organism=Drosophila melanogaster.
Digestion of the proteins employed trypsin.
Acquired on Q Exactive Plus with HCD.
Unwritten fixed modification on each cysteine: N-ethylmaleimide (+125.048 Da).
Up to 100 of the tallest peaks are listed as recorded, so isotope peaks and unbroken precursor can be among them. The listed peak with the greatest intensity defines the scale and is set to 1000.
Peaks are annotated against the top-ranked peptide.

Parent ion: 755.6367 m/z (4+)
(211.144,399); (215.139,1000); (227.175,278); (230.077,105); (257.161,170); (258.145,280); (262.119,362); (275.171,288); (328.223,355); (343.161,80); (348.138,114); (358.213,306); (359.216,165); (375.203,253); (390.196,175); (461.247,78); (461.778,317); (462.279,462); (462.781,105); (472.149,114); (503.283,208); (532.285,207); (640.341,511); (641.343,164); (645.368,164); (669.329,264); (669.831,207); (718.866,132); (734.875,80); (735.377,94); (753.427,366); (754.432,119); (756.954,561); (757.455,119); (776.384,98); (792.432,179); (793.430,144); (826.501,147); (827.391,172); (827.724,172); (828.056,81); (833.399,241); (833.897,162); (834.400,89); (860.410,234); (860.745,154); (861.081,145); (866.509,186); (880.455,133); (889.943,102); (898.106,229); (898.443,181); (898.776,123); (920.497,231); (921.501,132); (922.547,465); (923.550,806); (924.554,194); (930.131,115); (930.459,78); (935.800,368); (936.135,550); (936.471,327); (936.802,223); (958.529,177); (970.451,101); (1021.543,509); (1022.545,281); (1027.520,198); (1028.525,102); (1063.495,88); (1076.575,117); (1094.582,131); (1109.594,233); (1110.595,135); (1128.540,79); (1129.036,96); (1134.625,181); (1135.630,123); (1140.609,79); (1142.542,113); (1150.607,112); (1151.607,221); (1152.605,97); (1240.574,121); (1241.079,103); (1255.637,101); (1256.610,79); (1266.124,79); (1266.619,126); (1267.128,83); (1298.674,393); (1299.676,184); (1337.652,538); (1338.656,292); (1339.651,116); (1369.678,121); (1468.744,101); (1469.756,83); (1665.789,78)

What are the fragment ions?
215.139 b2; 227.175 internal LL; 230.077 internal DN; 257.161 y2-H2O; 258.145 y2-NH3; 275.171 y2; 328.223 b3; 343.161 internal LDN; 390.196 y3; 472.149 internal CNE; 503.283 y4; 640.341 y5; 641.343 y5 iso1; 669.329 y10 2+; 669.831 y10 2+ iso1; 718.866 y11 2+; 753.427 y6; 754.432 y6 iso1; 827.391 y20 3+; 827.724 y20 3+ iso1; 828.056 y20 3+ iso2; 833.399 y13 2+; 833.897 y13 2+ iso1; 834.400 y13 2+ iso2; 860.410 y21 3+; 860.745 y21 3+ iso1; 861.081 y21 3+ iso2; 866.509 y7; 889.943 y14 2+; 898.106 y22 3+; 898.443 y22 3+ iso1; 898.776 y22 3+ iso2; 935.800 y23 3+; 936.135 y23 3+ iso1; 936.471 y23 3+ iso2; 936.802 y23 3+ iso3; 1076.575 b10-H2O; 1094.582 b10; 1109.594 y9; 1110.595 y9 iso1; 1128.540 y18 2+; 1129.036 y18 2+ iso1; 1240.574 y20 2+; 1241.079 y20 2+ iso1; 1337.652 y10; 1338.656 y10 iso1; 1339.651 y10 iso2; 1665.789 y13

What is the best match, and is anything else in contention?
TLLIVSHDQSFLDNVCNEIIHLDQK [near certain]

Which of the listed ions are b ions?
b2, b3 and b10.